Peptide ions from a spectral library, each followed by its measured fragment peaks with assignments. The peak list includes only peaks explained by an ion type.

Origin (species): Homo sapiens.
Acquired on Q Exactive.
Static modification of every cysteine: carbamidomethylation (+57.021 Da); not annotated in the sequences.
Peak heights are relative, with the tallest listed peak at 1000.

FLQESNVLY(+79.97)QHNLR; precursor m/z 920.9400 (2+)
  158.093 <36> = y1-NH3
  175.119 <232> = y1
  202.082 <44> = int. SN
  230.114 <36> = int. QE-CO
  233.165 <468> = a2
  240.098 <51> = int. QE-H2O
  242.150 <168> = int. LQ
  258.109 <232> = int. QE
  261.160 <205> = b2
  288.203 <175> = y2
  301.149 <35> = int. SNV
  389.219 <203> = b3
  402.247 <247> = y3
  518.260 <145> = b4
  539.306 <428> = y4
  650.343 <48> = y5-NH3
  667.364 <457> = y5
  702.317 <40> = b6-NH3
  781.860 <81> = y12-H2O^2
  818.412 <121> = b7
  910.395 <711> = y6
  1023.479 <1000> = y7
  1122.545 <440> = y8
  1236.601 <449> = y9
  1305.614 <63> = y10-H2O
  1306.597 <73> = y10-NH3
  1323.625 <710> = y10
  1434.667 <217> = y11-H2O
  1563.703 <151> = y12-NH3
Confidence in the match: 0.99